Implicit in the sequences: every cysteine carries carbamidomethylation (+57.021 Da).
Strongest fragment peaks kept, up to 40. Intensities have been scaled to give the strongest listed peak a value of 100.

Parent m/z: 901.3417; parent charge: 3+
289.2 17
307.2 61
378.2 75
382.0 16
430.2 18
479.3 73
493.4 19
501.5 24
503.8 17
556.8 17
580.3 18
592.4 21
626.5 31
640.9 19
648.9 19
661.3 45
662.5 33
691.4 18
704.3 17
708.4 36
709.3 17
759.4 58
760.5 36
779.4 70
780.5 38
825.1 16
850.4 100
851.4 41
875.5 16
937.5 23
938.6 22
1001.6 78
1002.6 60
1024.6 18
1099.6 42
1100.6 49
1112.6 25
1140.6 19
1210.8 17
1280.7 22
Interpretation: KGGSYSQAASSDS(+79.97)AQGS(+79.97)DVS(+79.97)LTACK
ID confidence: about even, 45%
Next best: KGGSYSQAASS(+79.97)DSAQGS(+79.97)DVS(+79.97)LTACK - less likely, 30%; KGGSYSQAAS(+79.97)SDSAQGS(+79.97)DVS(+79.97)LTACK - less likely, 15%; KGGSYSQAASS(+79.97)DS(+79.97)AQGSDVS(+79.97)LTACK - less likely, 5%
Too few site-determining ions to place the modification firmly.
Neutral mass: 2701.003 Da
Assignments (best match): 850.4 -> b_9+, 378.2 -> y_3+, 479.3 -> y_4+, 779.4 -> b_8+, 307.2 -> y_2+, 759.4 -> y_6+, 661.3 -> y_6-H3PO4+, 851.4 -> b_9+ M+1, 780.5 -> b_8+ M+1, 708.4 -> b_7+, 1112.6 -> b_21++, 937.5 -> b_10+, 592.4 -> y_5+, 493.4 -> b_5+, 1140.6 -> y_9+, 580.3 -> b_6+, 1024.6 -> b_11+, 691.4 -> b_7-NH3+, 704.3 -> b_15-H3PO4++, 709.3 -> b_7+ M+1, 289.2 -> y_2-H2O+, 875.5 -> y_8-H3PO4+

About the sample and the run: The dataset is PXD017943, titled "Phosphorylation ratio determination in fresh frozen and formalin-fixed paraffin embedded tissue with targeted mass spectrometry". The biological source of the sample is Homo sapiens. Sample details: material: fresh frozen brain tissue; clinical group: glioblastoma multiforme. Instrument used: Orbitrap Fusion Lumos. Fragment m/z values are accurate only to about 0.5.